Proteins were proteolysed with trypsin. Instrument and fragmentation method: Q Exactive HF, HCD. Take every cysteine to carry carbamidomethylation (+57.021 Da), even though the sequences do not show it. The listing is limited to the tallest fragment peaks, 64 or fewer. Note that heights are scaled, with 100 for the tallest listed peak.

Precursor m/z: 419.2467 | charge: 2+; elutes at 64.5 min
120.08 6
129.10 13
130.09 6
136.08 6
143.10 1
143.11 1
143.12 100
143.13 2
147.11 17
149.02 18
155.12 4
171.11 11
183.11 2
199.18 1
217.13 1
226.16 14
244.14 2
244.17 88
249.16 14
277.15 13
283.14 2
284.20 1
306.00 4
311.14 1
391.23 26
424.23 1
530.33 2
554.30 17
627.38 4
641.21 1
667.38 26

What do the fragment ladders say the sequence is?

Neutral mass 836.479 Da (precursor m/z 419.2467, 2+).

Here is the y series, read from the C-terminus and starting from water plus a proton (19.018):
y1 147.11: +128.09 = K
y2 244.17: +97.06 = P
y3 391.23: +147.06 = F
y4 554.30: +163.07 = Y
y5 667.38: +113.08 = L/I
Interval from the last y ion to the full peptide (MH+): 170.11 = tentatively A + V, or G + L/I, order unknown

b-ion series, N-terminus onward, starting at 1.007 (a proton):
b2 171.11: +170.10 = tentatively A + V, or G + L/I, order unknown
b3 284.20: +113.09 = L/I

Partial sequence: [170.10 Da]LYFPK. Any L could be I.

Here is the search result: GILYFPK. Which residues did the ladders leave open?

Gap 170.10 -> GI (170.106)
Its calculated mass is 836.480 Da, and the precursor gives 836.479.

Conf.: confident, 99%
Fragment ions: Imm-F (120.08), y1-H2O (129.10), y1-NH3 (130.09), Imm-Y (136.08), a2 (143.12), y1 (147.11), b2 (171.11), y2-H2O (226.16), y2 (244.17), internal-LY-CO (249.16), internal-LY (277.15), internal-YF-CO (283.14), b3 (284.20), internal-YF (311.14), y3 (391.23), internal-LYF (424.23), y4 (554.30), y5 (667.38)